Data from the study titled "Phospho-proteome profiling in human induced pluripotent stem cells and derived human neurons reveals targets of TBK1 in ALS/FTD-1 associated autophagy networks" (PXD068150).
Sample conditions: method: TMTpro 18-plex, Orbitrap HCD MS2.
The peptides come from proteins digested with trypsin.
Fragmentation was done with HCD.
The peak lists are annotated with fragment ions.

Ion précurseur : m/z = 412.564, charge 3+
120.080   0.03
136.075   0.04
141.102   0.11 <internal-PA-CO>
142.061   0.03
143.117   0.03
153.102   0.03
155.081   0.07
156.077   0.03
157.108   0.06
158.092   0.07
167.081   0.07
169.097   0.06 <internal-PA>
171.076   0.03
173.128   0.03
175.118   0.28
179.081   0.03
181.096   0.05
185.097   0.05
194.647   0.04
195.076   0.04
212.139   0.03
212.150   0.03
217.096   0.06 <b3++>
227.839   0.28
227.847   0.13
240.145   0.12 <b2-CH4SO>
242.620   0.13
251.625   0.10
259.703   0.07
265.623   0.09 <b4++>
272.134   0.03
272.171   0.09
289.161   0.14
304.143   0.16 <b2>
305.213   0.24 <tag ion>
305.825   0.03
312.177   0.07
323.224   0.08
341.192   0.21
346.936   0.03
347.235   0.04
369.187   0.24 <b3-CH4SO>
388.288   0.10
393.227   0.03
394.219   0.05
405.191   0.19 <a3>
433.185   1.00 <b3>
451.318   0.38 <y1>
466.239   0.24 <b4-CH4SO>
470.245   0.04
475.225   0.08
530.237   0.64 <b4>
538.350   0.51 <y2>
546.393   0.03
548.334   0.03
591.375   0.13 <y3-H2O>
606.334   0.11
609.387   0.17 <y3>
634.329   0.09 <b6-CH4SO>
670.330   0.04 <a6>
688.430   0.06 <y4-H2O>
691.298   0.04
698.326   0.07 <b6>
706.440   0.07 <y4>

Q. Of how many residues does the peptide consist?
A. 8 amino acid residues.

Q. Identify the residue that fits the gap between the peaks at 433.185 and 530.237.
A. The separation is 97.052, consistent with proline (P) at residue mass 97.053.

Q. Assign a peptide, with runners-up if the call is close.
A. RM(+15.99)EPPASK(+304.21)
Confidence: 99%

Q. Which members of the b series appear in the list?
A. b2, b3, b4 and b6.

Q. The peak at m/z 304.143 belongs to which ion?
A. The peak at m/z 304.143 is assigned to b2, which represents the first 2 residues (RM), charge 1+.

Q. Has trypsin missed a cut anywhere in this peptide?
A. 1, C-terminal to R1.